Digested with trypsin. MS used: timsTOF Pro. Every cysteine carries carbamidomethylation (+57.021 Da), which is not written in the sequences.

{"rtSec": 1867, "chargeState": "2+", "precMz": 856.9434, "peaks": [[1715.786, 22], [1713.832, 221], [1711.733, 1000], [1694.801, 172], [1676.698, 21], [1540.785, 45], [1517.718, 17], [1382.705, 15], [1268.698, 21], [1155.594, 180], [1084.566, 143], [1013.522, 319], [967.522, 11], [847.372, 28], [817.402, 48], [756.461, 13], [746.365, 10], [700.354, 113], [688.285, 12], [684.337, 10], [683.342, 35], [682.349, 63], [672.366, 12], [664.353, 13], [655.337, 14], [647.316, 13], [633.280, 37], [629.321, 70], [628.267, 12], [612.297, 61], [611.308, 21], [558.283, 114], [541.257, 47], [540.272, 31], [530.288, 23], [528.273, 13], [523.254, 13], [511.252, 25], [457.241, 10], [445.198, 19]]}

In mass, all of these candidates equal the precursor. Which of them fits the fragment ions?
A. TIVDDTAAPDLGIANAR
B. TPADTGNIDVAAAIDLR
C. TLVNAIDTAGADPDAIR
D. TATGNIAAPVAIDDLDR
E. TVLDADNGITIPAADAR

Result: D, TATGNIAAPVAIDDLDR. Ion types: b and y; matched: 1 for A, 0 for B, 1 for C, 14 for D and 1 for E.

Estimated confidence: 99%
Peak annotations: y5+ (633.28); y6+ (746.37); y7+ (817.40); y9+ (1013.52); y10+ (1084.57); y11+ (1155.59); y12+ (1268.70); y13+ (1382.71); y15+ (1540.79); b5+ (445.20); b6+ (558.28); b7+ (629.32); b8+ (700.35); b11+ (967.52); b6-H2O+ (540.27); b6-NH3+ (541.26); b7-H2O+ (611.31); b7-NH3+ (612.30); b8-H2O+ (682.35); b8-NH3+ (683.34); a6+ (530.29); a8+ (672.37)